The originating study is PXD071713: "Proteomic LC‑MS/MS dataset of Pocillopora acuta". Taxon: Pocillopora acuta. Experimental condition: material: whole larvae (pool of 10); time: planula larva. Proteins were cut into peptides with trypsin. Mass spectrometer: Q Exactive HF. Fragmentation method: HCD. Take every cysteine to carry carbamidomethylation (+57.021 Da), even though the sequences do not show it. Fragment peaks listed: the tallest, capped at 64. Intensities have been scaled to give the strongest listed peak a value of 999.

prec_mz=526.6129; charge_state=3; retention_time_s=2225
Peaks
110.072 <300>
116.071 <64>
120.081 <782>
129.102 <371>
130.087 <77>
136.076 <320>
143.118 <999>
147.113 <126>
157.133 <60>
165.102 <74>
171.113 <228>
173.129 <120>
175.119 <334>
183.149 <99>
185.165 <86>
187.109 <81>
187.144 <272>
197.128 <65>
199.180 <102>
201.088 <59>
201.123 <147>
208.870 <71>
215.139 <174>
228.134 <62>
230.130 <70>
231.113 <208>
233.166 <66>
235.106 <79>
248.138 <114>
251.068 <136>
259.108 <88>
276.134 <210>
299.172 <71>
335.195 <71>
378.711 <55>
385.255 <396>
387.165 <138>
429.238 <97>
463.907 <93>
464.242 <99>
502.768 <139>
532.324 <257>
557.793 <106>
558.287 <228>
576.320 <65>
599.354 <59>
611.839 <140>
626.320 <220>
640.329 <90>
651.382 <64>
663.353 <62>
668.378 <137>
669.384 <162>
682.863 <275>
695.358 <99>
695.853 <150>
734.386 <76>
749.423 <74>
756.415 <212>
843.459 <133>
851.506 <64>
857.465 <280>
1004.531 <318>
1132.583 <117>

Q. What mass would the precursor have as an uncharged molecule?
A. In daltons, 1576.817, from (m/z − 1.00728) × 3.

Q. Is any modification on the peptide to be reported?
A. No, there is none to report.

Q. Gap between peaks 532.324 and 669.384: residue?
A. The gap amounts to 137.060; the matching residue is histidine (H) at residue mass 137.059.

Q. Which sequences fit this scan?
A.
* GIQFQFTSHFPIR (99%)

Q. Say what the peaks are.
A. 175.119 = y1 | 385.255 = y3 | 532.324 = y4 | 669.384 = y5 | 335.195 = y5++ | 756.415 = y6 | 378.711 = y6++ | 857.465 = y7 | 429.238 = y7++ | 1004.531 = y8 | 502.768 = y8++ | 1132.583 = y9 | 640.329 = y10++ | 171.113 = b2 | 299.172 = b3 | 557.793 = y9-H2O++ | 558.287 = y9-NH3++ | 695.358 = y11-H2O++ | 695.853 = y11-NH3++ | 143.118 = a2 | 248.138 = int. QF-CO | 276.134 = int. QF | 110.072 = imm(H) | 120.081 = imm(F)

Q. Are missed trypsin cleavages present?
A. Zero missed sites.